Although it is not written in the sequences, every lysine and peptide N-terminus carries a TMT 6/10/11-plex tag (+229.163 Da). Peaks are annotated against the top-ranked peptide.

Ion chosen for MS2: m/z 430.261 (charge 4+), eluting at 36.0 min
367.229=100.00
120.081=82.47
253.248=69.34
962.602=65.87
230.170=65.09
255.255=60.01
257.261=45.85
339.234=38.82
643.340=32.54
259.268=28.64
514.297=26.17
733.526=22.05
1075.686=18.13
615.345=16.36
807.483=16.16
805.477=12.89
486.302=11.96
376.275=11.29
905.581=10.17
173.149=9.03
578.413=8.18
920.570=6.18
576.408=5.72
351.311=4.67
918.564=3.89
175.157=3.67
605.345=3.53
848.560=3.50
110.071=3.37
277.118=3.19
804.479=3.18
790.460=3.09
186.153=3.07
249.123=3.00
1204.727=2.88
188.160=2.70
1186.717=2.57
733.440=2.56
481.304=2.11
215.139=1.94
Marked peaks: immonium H (110.071), immonium F (120.081), cleaved tag (230.170), internal FE-CO (249.123), internal FE (277.118), a1 (339.234), b1 (367.229), y1 (376.275), a2 (486.302), b2 (514.297), a3 (615.345), b3 (643.340), y2 (733.526), y3 (848.560), y4 (905.581), y5 (962.602), y6 (1075.686), y7-H2O (1186.717), y7 (1204.727)
Matches:
1. HFEIGGDKK (secure, 99%)
Molecular formula: C70[13C]12H131N16[15N]3O20; Share of listed intensity explained: 64%; Bond coverage: 8 of 8; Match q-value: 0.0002; Neutral mass: 1717.015 Da

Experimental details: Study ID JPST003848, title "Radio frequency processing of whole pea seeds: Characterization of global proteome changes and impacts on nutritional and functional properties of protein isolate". Sample origin: Lathyrus oleraceus subsp. oleraceus. Recorded for this sample: material: seed protein isolate. Digestion protease: trypsin. The data come from Q Exactive.